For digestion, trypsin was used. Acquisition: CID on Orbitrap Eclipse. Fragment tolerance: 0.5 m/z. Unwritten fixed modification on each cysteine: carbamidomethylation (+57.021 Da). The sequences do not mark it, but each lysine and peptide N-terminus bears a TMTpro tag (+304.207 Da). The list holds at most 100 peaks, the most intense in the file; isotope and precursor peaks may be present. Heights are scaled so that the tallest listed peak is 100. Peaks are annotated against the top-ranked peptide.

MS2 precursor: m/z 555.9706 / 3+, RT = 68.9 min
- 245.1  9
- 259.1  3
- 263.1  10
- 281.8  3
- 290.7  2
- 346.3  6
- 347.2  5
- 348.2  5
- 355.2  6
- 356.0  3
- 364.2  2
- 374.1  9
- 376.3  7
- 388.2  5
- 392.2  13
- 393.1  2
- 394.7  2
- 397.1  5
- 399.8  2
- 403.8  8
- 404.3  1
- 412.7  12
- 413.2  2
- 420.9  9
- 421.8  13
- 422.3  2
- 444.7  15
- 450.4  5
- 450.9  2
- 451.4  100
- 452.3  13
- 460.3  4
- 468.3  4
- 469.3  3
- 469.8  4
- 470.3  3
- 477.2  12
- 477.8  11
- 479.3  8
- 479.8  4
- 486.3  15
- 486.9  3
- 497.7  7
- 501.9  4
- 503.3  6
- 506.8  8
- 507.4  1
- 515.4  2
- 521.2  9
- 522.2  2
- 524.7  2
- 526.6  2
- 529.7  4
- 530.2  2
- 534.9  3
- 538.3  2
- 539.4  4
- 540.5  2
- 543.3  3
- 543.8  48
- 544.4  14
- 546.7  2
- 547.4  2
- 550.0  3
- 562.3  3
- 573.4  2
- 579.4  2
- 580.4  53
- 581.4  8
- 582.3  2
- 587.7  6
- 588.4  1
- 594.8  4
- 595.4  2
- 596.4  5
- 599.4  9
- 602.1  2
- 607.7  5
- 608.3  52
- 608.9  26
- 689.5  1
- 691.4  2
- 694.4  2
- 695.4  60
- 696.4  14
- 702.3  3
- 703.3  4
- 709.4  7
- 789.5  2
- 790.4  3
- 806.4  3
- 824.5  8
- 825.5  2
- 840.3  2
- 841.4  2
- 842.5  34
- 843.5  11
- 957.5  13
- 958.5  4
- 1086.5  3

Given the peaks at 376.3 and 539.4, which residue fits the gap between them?
The two peaks differ by 163.1; this matches tyrosine (Y), residue mass 163.1.

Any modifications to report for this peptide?
No modifications to list.

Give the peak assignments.
376.3 (b1+), 403.8 (y4-H2O++), 412.7 (y4++ or b5-H2O++), 421.8 (b5++), 451.4 (y1+), 452.3 (y1+ isotope), 477.2 (y5-H2O++), 479.3 (b6++), 486.3 (y5++), 539.4 (b2+), 540.5 (b2+ isotope), 543.8 (b7++), 562.3 (y2-H2O+), 580.4 (y2+), 581.4 (y2+ isotope), 596.4 (b3+), 599.4 (b8-H2O++), 608.3 (b8++), 695.4 (b4+), 696.4 (b4+ isotope), 709.4 (y3+), 824.5 (y4+ or b5-H2O+), 842.5 (b5+), 843.5 (b5+ isotope), 957.5 (b6+), 958.5 (b6+ isotope), 1086.5 (b7+)

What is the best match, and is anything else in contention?
1) AYGVFDEEK | 0.99

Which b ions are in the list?
b1, b2, b3, b4, b5, b6, b7 and b8.

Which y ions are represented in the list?
y1, y2, y3 and y5.